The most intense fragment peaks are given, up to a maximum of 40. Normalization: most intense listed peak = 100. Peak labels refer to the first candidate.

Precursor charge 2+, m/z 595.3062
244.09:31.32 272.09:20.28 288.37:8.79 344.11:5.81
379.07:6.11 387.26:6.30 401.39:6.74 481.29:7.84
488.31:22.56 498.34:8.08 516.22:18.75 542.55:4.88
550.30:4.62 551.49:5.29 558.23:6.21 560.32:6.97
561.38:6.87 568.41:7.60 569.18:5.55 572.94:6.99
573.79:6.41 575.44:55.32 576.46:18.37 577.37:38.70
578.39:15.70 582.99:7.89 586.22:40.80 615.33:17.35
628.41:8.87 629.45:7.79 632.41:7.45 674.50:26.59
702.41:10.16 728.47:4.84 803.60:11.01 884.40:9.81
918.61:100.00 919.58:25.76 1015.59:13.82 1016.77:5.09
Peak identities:
| m/z | ion |
|---|---|
| 244.09 | a2 |
| 272.09 | b2 |
| 288.37 | y2 or y5 2+ |
| 387.26 | b3 |
| 401.39 | y3 |
| 488.31 | y4 or a4 |
| 498.34 | b4-H2O |
| 516.22 | b4 |
| 575.44 | y5 |
| 576.46 | y5 13C |
| 586.22 | precursor-H2O 2+ |
| 615.33 | b5 |
| 674.50 | y6 |
| 702.41 | b6 |
| 803.60 | y7 |
| 884.40 | b8-H2O |
| 918.61 | y8 |
| 919.58 | y8 13C |
| 1015.59 | b9 |
| 1016.77 | b9 13C |
Leading candidate: [Carbamidomethyl]-DVDEVSSLLR (confidence 55%); alternatively D[Carbamidomethyl]VDEVSSLLR (confidence 15%); alternatively another sequence or form (confidence 30%)

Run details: organism=Mus musculus. FLAG immunopurification from whole cell extracts, SDS-PAGE with silver staining, shotgun LC-MS/MS on an LTQ Orbitrap. Cleavage enzyme: trypsin. The data come from LTQ Orbitrap. Fragment masses are of low resolution, good to about 0.5 m/z.